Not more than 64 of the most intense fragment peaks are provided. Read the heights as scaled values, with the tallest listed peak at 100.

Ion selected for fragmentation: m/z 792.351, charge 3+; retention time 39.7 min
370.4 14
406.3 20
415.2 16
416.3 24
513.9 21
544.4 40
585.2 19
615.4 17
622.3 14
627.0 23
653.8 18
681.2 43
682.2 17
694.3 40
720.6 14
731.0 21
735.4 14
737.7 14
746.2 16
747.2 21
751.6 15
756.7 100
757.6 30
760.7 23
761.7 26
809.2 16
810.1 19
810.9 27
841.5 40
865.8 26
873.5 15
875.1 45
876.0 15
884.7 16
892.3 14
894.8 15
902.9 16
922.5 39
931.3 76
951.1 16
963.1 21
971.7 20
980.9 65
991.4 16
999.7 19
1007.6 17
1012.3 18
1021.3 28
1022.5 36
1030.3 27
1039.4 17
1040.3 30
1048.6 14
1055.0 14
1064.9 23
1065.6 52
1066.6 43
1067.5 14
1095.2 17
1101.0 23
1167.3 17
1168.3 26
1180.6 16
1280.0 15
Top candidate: DAEVVLC(pam)GGTESM(ox)SQSPYC(cam)VR
Certainty: very low, 35%
Other candidates: none
Measured neutral mass: 2374.031 Da
Fragment annotation: b4 415.2; b13-H2O++ 681.2; y5 694.3; y12++ 731.0; b16++ 841.5; y15++ 875.1; y16++ 931.3; b18++ 971.7; y17++ 980.9; y18++ 1030.3; y19++ 1095.2; b20++ 1101.0

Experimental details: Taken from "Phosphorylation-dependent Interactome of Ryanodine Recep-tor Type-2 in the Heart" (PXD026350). The sample was taken from Mus musculus. Experimental condition: material: heart ventricle lysate. Enzymatic digestion was performed using trypsin. Instrument = LTQ Orbitrap Discovery; fragmentation = CID. Fragment tolerance: 0.5 m/z.